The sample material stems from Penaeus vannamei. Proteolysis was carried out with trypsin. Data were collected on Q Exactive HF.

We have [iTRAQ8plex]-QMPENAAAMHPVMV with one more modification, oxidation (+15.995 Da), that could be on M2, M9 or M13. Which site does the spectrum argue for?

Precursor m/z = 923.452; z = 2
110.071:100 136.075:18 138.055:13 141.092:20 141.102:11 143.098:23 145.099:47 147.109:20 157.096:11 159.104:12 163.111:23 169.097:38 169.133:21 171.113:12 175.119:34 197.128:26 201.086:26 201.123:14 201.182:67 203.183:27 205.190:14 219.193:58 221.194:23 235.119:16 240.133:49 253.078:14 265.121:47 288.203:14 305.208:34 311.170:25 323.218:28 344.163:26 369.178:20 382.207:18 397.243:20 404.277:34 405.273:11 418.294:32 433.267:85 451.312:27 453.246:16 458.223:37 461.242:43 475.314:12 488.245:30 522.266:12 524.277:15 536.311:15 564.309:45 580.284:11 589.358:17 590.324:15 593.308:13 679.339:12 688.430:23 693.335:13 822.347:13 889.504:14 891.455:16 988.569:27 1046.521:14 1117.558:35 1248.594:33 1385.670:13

The modification must be on M13, not on M9, to fit y2 at 265.121, y4 at 461.242 and b9 at 1248.594. Modification at M13 explains y2 at 265.121, y4 at 461.242 and b2 at 564.309; modification at M2 does not. M13 carries the modification: [iTRAQ8plex]-QMPENAAAMHPVM[Oxidation]V.

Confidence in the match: secure
Assigned peaks:
| m/z | ion |
|---|---|
| 110.071 | immonium H |
| 201.123 | y2-CH4SO |
| 265.121 | y2 |
| 344.163 | internal-PVM[Oxidation] |
| 397.243 | y4-CH4SO |
| 405.273 | a1 |
| 433.267 | b1 |
| 461.242 | y4 |
| 536.311 | a2 |
| 564.309 | b2 |
| 693.335 | b10++ |
| 891.455 | precursor-CH4SO++ |
| 1046.521 | b7 |
| 1117.558 | b8 |
| 1248.594 | b9 |
| 1385.670 | b10 |